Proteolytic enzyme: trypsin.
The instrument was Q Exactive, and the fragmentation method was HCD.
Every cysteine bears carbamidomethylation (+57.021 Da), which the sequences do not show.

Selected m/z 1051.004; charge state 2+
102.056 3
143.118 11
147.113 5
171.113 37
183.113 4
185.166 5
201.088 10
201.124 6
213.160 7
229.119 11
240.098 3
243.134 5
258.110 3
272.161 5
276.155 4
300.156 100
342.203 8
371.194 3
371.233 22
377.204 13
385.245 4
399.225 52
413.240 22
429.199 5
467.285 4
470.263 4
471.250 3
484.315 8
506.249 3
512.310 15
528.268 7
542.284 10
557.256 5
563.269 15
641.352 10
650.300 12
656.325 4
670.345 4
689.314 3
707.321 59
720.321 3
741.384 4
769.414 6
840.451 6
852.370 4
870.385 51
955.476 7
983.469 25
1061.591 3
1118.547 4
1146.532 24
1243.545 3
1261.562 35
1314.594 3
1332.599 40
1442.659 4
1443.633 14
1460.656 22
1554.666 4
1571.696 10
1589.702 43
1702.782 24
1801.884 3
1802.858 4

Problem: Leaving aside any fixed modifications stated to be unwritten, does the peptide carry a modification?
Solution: Modifications to report: none.

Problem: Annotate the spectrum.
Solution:
| m/z | ion |
|---|---|
| 147.113 | y1 |
| 276.155 | y2 |
| 377.204 | y3 |
| 506.249 | y4 |
| 563.269 | y5 |
| 650.300 | y6 |
| 707.321 | y7 |
| 870.385 | y8 |
| 983.469 | y9 |
| 1146.532 | y10 |
| 1261.562 | y11 |
| 1332.599 | y12 |
| 1460.656 | y13 |
| 1589.702 | y14 |
| 1702.782 | y15 |
| 171.113 | b2 |
| 300.156 | b3 |
| 399.225 | b4 |
| 512.310 | b5 |
| 641.352 | b6 |
| 769.414 | b7 |
| 840.451 | b8 |
| 955.476 | b9 |
| 1118.547 | b10 |
| 689.314 | y7-H2O |
| 852.370 | y8-H2O |
| 1243.545 | y11-H2O |
| 1314.594 | y12-H2O |
| 1442.659 | y13-H2O |
| 1443.633 | y13-NH3 |
| 1571.696 | y14-H2O |
| 143.118 | a2 |
| 272.161 | a3 |
| 484.315 | a5 |
| 185.166 | int(VI-CO) |
| 201.088 | int(AE) |
| 201.124 | int(EV-CO) |
| 213.160 | int(VI) |
| 229.119 | int(EV) |
| 240.098 | int(EQ-H2O) |
| 243.134 | int(IE) |
| 258.110 | int(EQ) |
| 342.203 | int(EVI) |
| 371.194 | int(IEQ) |
| 413.240 | int(AEVI) |
| 470.263 | int(VIEQ) |
| 102.056 | imm(E) |

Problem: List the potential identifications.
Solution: VAEVIEQADYLYGSGETEK
Confidence: secure, 99%
Also possible: none close

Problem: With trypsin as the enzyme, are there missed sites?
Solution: No missed sites.

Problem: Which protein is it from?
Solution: Regulator of microtubule dynamics protein 1 (RMDN1, A0A8V0YK88, Gallus gallus), residues 80 to 98.